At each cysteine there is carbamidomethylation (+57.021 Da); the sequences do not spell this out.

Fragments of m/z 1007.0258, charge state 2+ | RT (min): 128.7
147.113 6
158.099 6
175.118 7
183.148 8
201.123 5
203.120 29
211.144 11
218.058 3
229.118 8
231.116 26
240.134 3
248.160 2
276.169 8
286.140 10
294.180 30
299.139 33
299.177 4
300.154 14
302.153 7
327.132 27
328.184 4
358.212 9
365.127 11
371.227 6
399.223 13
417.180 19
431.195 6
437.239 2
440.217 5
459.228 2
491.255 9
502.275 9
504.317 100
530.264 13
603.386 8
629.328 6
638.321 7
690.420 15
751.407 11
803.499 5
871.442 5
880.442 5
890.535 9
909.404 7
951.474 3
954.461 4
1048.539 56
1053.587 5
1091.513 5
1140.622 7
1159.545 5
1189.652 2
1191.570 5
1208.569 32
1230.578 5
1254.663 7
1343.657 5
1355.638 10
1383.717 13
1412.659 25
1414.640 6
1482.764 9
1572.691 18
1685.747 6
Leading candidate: MVADLVENSYSISVPIFK at M+1
Confidence in the match: 0.90
Alternative assignments: none in contention
Theoretical neutral mass: 2011.0336 Da
Bonds covered: 15 of 17
Ions assigned:
y1+: 147.113
internal PI-CO: 183.148
internal SI: 201.123
a2+: 203.120
internal PI: 211.144
internal DL: 229.118
b2+: 231.116
y2-H2O+: 276.169
internal VAD: 286.140
y2+: 294.180
internal ADL: 300.154
b3+: 302.153
internal DLV: 328.184
internal PIF: 358.212
internal VADL: 399.223
b4+: 417.180
y4+: 504.317
b5+: 530.264
y5+: 603.386
b6+: 629.328
y6+: 690.420
y7+: 803.499
y8+: 890.535
y9+: 1053.587
y10+: 1140.622
y11+: 1254.663
y12+: 1383.717
y13+: 1482.764

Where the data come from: Source species: Homo sapiens. Experimental condition: material: primary meningeal cells; extract: tryptic digest, total proteome. The digest was prepared with trypsin. Instrument used: Q Exactive HF.